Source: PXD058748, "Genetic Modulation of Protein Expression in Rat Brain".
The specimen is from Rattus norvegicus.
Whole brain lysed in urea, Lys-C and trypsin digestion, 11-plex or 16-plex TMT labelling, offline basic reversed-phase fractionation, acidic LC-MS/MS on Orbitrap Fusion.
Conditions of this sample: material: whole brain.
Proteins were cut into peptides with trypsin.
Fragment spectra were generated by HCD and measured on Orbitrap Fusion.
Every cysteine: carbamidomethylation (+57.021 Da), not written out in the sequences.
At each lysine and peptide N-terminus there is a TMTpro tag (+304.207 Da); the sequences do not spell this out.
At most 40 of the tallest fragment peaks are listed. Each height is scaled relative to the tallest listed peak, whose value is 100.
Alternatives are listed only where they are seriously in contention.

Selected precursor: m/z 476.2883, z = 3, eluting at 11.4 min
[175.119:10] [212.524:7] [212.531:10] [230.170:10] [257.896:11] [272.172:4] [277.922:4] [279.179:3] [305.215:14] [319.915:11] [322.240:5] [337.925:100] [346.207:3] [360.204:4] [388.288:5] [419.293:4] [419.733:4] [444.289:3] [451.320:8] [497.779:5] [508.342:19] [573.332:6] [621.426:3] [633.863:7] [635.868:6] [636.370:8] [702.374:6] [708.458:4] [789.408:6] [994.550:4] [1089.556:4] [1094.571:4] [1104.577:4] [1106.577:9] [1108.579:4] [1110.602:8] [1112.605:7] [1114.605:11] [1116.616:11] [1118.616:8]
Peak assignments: 451.320 y(1) | 508.342 y(2) | 621.426 y(3) | 708.458 y(4) | 360.204 b(3)++ | 573.332 b(2)-NH3 | 702.374 b(3)-NH3 | 789.408 b(4)-NH3 | 305.215 cleaved tag
Sequence: REESLGK (secure)
Formula: C49[13C]14H109N13[15N]4O19
Share of listed intensity explained: 19%
Bond coverage: 4 of 6
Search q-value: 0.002
Measured neutral mass: 1425.843 Da
Order taken from the database: R1-E3